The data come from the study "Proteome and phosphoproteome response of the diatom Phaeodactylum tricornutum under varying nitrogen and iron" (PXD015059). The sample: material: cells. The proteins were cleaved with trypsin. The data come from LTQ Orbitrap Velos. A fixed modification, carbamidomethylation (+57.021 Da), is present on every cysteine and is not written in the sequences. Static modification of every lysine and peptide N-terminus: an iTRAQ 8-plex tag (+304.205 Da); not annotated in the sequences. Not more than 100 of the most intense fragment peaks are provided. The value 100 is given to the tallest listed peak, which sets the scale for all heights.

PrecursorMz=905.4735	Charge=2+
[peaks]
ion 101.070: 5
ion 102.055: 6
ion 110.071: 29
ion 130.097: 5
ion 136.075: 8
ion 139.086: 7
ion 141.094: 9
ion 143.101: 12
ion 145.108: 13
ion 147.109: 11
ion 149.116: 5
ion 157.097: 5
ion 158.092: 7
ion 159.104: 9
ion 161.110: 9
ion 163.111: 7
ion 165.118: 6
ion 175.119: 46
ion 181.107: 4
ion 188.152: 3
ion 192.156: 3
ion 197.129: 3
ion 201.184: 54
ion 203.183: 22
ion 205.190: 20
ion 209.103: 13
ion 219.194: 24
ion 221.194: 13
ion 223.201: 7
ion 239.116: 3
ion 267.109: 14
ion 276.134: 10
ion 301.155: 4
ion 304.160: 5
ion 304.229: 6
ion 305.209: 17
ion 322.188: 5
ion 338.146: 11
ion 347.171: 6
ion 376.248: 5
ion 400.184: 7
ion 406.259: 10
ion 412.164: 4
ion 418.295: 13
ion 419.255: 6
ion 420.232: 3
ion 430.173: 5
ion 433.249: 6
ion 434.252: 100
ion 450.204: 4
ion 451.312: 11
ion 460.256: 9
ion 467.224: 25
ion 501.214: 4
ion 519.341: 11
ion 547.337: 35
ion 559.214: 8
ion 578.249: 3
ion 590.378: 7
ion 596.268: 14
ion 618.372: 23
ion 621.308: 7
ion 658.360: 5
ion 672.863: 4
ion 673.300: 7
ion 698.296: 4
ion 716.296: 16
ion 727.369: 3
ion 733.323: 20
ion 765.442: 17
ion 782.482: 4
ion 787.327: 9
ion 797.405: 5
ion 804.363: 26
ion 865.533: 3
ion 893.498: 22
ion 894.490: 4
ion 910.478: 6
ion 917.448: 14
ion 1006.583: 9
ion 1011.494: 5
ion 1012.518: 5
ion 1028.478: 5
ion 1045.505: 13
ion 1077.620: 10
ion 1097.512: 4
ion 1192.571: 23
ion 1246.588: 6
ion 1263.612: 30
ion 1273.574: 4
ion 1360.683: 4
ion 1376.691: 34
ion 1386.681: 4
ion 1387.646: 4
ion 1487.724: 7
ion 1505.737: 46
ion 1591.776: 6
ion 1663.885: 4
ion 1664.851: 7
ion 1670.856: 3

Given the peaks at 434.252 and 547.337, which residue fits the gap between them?
It works out to 113.085, which fits leucine or isoleucine (L/I) (residue mass 113.084).

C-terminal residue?
Arginine, symbol R.

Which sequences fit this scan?
  ELAFQIAHEYER (prob. 0.99)

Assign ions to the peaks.
mz,ion
434.252,b1+
175.119,y1+
547.337,b2+
1376.691,y11+
1263.612,y10+
110.071,immonium H
804.363,y6+
467.224,y3+
618.372,b3+
1192.571,y9+
893.498,b5+
733.323,y5+
305.209,intact tag
765.442,b4+
716.296,y5-NH3+
267.109,int(HE)
596.268,y4+
917.448,y7+
209.103,int(AH)
1045.505,y8+
519.341,a2+
338.146,int(AHE)
276.134,int(FQ)
406.259,a1+
1077.620,b7+
460.256,int(LAFQ)
787.327,y6-NH3+
1006.583,b6+
559.214,int(HEYE)
136.075,immonium Y
590.378,a3+
158.092,y1-NH3+
102.055,immonium E
347.171,int(AFQ)
1246.588,y10-NH3+
322.188,int(IAH)
304.160,y2+
101.070,immonium Q
430.173,int(HEY)
1028.478,y8-NH3+
181.107,int(AH-CO)
578.249,y4-H2O+

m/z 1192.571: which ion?
m/z 1192.571 is identified as y9+, representing the last 9 residues (FQIAHEYER), charge 1+.

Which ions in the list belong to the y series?
y1, y2, y3, y4, y5, y6, y7, y8, y9, y10 and y11.

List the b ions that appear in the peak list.
b1, b2, b3, b4, b5, b6 and b7.

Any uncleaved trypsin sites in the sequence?
No, none.